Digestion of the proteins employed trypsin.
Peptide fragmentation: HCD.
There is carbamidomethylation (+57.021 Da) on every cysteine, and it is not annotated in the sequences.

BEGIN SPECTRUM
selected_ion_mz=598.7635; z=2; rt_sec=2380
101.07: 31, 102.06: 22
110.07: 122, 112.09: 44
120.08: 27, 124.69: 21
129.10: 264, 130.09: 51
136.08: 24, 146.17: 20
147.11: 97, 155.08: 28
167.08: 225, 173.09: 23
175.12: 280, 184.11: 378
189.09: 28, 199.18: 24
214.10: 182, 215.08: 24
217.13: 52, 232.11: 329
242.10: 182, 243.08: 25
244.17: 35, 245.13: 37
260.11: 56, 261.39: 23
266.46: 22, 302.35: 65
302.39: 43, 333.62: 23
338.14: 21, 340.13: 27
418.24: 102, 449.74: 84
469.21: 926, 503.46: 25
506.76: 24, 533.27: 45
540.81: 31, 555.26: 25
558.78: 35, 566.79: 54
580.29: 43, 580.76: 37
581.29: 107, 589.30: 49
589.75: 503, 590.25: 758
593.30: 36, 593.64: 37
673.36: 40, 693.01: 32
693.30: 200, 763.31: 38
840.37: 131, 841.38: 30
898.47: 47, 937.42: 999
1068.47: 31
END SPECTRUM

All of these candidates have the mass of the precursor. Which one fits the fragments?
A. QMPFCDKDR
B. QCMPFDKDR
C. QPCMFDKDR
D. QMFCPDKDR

Option A: QMPFCDKDR. Matched b and y ions by option: 9 for A, 4 for B, 4 for C and 7 for D.

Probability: 99%
Identified fragments: y1 = 175.12; y3 = 418.24; y4 = 533.27; y5 = 693.30; y6 = 840.37; y7 = 937.42; y7++ = 469.21; y8 = 1068.47; b2 = 260.11; y5-H2O++ = 338.14; b2-H2O = 242.10; b2-NH3 = 243.08; b3-NH3 = 340.13; a1 = 101.07; a2 = 232.11; parent-H2O++ = 589.75; parent-NH3++ = 590.25; internal PF-CO = 217.13; internal PF = 245.13; internal PFCDKD = 763.31; immonium R-NH3 = 112.09; immonium F = 120.08